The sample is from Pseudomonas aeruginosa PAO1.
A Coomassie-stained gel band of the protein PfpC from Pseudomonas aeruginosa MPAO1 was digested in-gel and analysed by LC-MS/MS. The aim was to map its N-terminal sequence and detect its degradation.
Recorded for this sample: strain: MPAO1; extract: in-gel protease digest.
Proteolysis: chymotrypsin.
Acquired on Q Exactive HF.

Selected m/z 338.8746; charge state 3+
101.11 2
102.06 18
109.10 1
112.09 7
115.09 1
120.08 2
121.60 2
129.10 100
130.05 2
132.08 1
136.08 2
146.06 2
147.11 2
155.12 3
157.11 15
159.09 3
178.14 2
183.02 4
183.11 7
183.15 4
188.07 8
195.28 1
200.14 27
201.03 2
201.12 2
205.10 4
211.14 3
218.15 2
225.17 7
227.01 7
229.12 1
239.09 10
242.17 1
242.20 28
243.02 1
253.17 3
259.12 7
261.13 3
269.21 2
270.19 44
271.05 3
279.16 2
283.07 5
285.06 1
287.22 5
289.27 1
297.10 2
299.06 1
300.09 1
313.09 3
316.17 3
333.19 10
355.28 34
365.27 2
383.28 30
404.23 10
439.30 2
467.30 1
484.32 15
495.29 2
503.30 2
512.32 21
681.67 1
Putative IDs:
- RLIEVAKW	0.99
Matched intensity: 48%
Cleavages seen: 6 of 7
Protein: Putative 2C-like protein phosphatase (PA4673.14, C6JW52)
Protein positions: 243-250
Peptide ends: one end was not made by the enzyme
Stretches of unproven order: R1-L2
Annotated peaks:
101.11 2 immonium K
102.06 18 immonium E
109.10 1 unknown
112.09 7 immonium R-NH3
115.09 1 unknown
120.08 2 unknown
121.60 2 unknown
129.10 100 unknown
130.05 2 unknown
132.08 1 unknown
136.08 2 unknown
146.06 2 unknown
147.11 2 unknown
155.12 3 unknown
157.11 15 unknown
159.09 3 immonium W
178.14 2 unknown
183.02 4 unknown
183.11 7 unknown
183.15 4 unknown
188.07 8 unknown
195.28 1 unknown
200.14 27 unknown
201.03 2 unknown
201.12 2 unknown
205.10 4 y1
211.14 3 unknown
218.15 2 unknown
225.17 7 unknown
227.01 7 unknown
229.12 1 unknown
239.09 10 unknown
242.17 1 unknown
242.20 28 a2
243.02 1 unknown
253.17 3 b2-NH3
259.12 7 unknown
261.13 3 unknown
269.21 2 unknown
270.19 44 b2
271.05 3 unknown
279.16 2 unknown
283.07 5 unknown
285.06 1 unknown
287.22 5 unknown
289.27 1 unknown
297.10 2 unknown
299.06 1 unknown
300.09 1 unknown
313.09 3 unknown
316.17 3 y2-NH3
333.19 10 y2
355.28 34 a3
365.27 2 b3-H2O
383.28 30 b3
404.23 10 y3
439.30 2 unknown
467.30 1 unknown
484.32 15 a4
495.29 2 b4-NH3
503.30 2 y4
512.32 21 b4
681.67 1 unknown